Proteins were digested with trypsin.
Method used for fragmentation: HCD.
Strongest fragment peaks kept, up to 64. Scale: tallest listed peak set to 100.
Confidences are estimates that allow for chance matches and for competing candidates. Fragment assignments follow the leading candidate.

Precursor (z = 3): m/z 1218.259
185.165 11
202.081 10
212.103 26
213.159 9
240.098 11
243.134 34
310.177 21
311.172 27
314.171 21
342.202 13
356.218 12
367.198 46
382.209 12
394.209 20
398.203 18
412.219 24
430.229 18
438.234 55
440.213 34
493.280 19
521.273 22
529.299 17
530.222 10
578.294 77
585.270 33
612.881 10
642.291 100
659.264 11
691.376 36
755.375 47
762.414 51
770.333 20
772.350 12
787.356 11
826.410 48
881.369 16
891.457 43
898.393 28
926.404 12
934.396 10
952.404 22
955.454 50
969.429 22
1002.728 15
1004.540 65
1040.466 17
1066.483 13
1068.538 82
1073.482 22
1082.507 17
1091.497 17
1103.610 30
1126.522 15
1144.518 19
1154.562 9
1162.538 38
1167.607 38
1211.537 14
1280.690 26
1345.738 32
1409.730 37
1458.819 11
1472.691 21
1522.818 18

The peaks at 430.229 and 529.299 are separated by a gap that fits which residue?
Gap 99.070: valine (V), residue mass 99.068.

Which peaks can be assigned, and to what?
y2 (310.177), y3 (367.198), y4 (438.234), y5 (585.270), y6 (642.291), y7 (755.375), y8 (826.410), y9 (955.454), y10 (1068.538), y11 (1167.607), y12 (1280.690), y13 (1409.730), y14 (1522.818), b5 (430.229), b6 (529.299), b12 (1091.497), b13 (1162.538), b16 (1472.691), y5-CH4SO (521.273), y6-CH4SO (578.294), y7-CH4SO (691.376), y8-CH4SO (762.414), y9-CH4SO (891.457), y10-CH4SO (1004.540), y11-CH4SO (1103.610), y13-CH4SO (1345.738), y14-CH4SO (1458.819), b5-H2O (412.219), b12-H2O (1073.482), b13-H2O (1144.518), int LV-CO (185.165), int SN (202.081), int PN (212.103), int LV (213.159), int IE (243.134), int PNV (311.172), int AIE (314.171), int ELV (342.202), int IEL (356.218), int APNV (382.209), int PNVE (440.213)

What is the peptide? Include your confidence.
GLSTAVGDEGGFAPNVESNEQAIELVIEAIGM[+15.9949]AGYK
Confidence: 99%

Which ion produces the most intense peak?
At m/z 642.291 the ion is y6, which denotes the last 6 residues (GMAGYK), charge 1+.

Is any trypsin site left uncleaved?
No.

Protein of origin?
Enolase 2 (eno2, Q8KG25), residues 196 to 231.

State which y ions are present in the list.
y2, y3, y4, y5, y6, y7, y8, y9, y10, y11, y12, y13 and y14.